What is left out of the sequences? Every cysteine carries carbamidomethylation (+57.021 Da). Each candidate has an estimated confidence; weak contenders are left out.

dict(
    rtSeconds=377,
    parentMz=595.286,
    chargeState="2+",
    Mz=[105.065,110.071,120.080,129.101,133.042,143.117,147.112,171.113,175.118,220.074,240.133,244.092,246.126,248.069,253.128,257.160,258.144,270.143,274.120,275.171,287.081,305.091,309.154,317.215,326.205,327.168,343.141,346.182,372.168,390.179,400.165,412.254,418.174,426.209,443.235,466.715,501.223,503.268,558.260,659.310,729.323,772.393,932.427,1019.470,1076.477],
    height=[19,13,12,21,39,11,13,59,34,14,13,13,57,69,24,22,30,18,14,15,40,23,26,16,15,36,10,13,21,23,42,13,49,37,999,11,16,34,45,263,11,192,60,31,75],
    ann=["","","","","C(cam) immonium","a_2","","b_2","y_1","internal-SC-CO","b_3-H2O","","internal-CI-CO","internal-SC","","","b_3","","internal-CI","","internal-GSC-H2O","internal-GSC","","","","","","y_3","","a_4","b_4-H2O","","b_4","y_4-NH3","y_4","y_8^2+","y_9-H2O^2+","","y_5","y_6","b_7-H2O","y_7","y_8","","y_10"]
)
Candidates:
1. LGSCITDPGNR (prob. 99%)
Mods: only the fixed ones
Molecular formula: C47H80N16O18S
Calculated monoisotopic mass: 1188.5557 Da
Bonds covered: 9 of 10
Precursor neutral mass: 1188.557 Da

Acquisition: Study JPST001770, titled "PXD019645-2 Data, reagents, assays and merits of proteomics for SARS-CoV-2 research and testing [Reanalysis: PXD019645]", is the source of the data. Peptides were generated by digestion with trypsin. Measurements were performed with Orbitrap Fusion Lumos as the instrument.